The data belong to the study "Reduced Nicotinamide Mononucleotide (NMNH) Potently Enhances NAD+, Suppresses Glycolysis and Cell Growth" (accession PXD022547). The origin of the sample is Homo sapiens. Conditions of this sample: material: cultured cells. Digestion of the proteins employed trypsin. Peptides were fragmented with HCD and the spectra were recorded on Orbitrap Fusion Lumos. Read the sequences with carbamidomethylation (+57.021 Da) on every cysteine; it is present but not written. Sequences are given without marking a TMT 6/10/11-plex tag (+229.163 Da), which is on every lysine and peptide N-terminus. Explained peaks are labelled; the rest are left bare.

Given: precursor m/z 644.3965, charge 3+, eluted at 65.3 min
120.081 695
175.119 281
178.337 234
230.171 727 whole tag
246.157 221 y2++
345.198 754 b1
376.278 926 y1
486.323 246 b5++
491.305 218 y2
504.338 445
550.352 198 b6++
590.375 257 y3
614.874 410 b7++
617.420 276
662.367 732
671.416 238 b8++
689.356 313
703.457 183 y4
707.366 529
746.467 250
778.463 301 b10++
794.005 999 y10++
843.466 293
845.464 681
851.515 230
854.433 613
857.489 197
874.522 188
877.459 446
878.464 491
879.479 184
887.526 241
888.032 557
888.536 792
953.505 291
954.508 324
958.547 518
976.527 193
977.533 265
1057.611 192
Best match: N(deam)GKVIQEIVDK (prob. 99%)
Chemical formula: C78[13C]12H154N17[15N]3O25 | Calculated mass: 1930.1708 Da | Backbone bonds with an ion: 7 of 10 | Residues whose order the peaks leave open: G2-I5